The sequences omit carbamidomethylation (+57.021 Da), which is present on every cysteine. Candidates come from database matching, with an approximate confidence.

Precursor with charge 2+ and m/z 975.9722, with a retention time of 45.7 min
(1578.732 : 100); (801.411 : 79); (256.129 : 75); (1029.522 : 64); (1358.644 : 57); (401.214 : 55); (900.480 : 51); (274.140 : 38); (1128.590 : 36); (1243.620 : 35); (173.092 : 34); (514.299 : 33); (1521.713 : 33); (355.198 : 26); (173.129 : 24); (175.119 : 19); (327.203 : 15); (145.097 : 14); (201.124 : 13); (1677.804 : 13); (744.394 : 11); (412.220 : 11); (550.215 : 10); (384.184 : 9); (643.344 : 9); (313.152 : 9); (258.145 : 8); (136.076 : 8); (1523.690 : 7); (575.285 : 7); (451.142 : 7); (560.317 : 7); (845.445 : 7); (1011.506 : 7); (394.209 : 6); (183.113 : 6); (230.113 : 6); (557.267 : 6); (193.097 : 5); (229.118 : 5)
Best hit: TATVGYDDVEVGTELPER (very strong)
PTMs: none
Molecular formula: C83H131N21O33
Precursor mass error: +4.1 ppm
Intensity explained: 91%
Bonds covered: 15 of 17
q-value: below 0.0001
Source protein: MaoC-like domain-containing protein (FRAAL1061, Q0RRT9)
Residues: 2-19
Species: Frankia alni
Stretches of unproven order: T1-A2, P16-E17
Annotation: y1 (175.119); y3 (401.214); y4 (514.299); y5 (643.344); y6 (744.394); y7 (801.411); y8 (900.480); y9 (1029.522); y10 (1128.590); y11 (1243.620); y12 (1358.644); y13 (1521.713); y14 (1578.732); y15 (1677.804); b2 (173.092); b3 (274.140); y3-17 (384.184); y9-18 (1011.506); b3-18 (256.129); b4-18 (355.198); b5-18 (412.220); b6-18 (575.285); a2 (145.097); internal TV-28 (173.129); internal TV-18 (183.113); internal TV (201.124); internal VE (229.118); internal TVG (258.145); Y immonium (136.076)

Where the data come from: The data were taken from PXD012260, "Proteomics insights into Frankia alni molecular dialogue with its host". Biological source: Frankia alni ACN14a. Proteins briefly run into SDS-PAGE, excised as a single band, trypsin-digested; peptides analysed by nanoLC-MS/MS on a Q Exactive HF. Recorded for this sample: strain: ACN14a. The digest was prepared with trypsin.